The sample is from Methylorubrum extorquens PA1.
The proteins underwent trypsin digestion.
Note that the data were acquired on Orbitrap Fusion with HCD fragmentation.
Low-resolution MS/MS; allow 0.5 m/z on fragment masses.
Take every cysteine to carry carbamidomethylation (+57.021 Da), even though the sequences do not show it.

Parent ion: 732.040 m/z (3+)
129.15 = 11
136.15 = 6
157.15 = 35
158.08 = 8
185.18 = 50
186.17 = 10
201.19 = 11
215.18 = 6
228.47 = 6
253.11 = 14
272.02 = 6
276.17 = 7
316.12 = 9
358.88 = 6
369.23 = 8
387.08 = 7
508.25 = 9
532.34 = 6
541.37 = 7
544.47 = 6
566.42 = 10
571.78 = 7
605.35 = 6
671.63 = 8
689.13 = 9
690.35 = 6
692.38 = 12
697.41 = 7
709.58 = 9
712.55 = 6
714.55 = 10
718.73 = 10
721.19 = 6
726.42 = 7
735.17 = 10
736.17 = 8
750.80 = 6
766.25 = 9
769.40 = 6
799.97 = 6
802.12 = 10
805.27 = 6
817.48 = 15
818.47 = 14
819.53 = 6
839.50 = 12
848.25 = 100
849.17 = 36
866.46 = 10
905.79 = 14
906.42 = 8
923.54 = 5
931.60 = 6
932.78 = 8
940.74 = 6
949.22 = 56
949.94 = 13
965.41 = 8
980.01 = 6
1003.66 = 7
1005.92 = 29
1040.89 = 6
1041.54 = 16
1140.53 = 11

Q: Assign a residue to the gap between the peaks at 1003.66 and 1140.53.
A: The gap amounts to 136.87; the matching residue is histidine (H) at residue mass 137.06.

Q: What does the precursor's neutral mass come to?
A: Mass (neutral) 2193.098 Da, computed as (m/z − 1.00728) × 3.

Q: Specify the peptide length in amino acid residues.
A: The peptide is 21 residues long.

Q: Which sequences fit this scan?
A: IALSDPEGSALHAYYSTGTLK (prob. 0.99)

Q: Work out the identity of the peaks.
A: 129.15 y1-H2O; 136.15 imm Y; 157.15 a2; 185.18 b2; 697.41 y13-H2O++; 735.17 y14++; 769.40 y7; 848.25 y16++; 905.79 y17++; 923.54 b10-H2O; 949.22 y18++; 1003.66 y9; 1005.92 y19++; 1140.53 y10

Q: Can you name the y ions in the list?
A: y7, y9, y10, y14, y16, y17, y18 and y19.

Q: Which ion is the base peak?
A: Assignment for m/z 848.25: y16++, i.e. the last 16 residues (PEGSALHAYYSTGTLK), charge 2+.